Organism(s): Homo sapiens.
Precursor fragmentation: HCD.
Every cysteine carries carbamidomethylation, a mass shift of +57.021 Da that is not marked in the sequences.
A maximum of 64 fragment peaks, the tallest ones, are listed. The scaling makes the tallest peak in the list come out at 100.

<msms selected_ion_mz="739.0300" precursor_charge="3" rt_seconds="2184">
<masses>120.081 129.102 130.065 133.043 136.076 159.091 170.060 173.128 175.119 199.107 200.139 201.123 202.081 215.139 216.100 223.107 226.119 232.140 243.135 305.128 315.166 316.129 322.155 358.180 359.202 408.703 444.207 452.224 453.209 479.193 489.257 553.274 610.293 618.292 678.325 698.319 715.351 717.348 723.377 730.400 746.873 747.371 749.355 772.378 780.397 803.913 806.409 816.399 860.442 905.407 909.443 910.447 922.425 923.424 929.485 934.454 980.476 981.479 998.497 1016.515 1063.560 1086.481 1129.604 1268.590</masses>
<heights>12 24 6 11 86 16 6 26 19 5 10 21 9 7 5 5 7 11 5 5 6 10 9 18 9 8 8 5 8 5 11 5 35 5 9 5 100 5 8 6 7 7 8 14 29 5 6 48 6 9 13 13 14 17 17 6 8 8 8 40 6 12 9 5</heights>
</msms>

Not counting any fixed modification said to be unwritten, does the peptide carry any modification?
Negative.

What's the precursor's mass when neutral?
Applying (m/z − 1.00728) × 3 yields 2214.068 Da.

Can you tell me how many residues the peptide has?
Number of residues: 19.

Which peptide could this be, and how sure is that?
SNNKYAASSYLSLTPEQWR (confident)

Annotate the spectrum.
{"136.076": "Imm-Y", "159.091": "Imm-W", "173.128": "LS-CO internal", "175.119": "y(1)+", "199.107": "TP internal", "201.123": "LS internal", "202.081": "b(2)+", "215.139": "LT internal", "316.129": "b(3)+", "358.180": "y(5)++", "408.703": "y(6)++", "453.209": "b(9)-H2O++", "489.257": "y(3)+", "618.292": "y(4)+", "678.325": "b(6)+", "698.319": "y(5)-NH3+", "715.351": "y(5)+", "749.355": "b(7)+", "816.399": "y(6)+", "905.407": "b(9)-H2O+", "923.424": "b(9)+", "929.485": "y(7)+", "998.497": "y(8)-H2O+", "1016.515": "y(8)+", "1086.481": "b(10)+", "1129.604": "y(9)+", "1268.590": "b(12)-H2O+"}

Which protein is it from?
Immunoglobulin lambda-like polypeptide 1 (IGLL1, P15814), residues 169 to 187.

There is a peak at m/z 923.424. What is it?
m/z 923.424 corresponds to b(9)+, i.e. the first 9 residues (SNNKYAASS), charge 1+.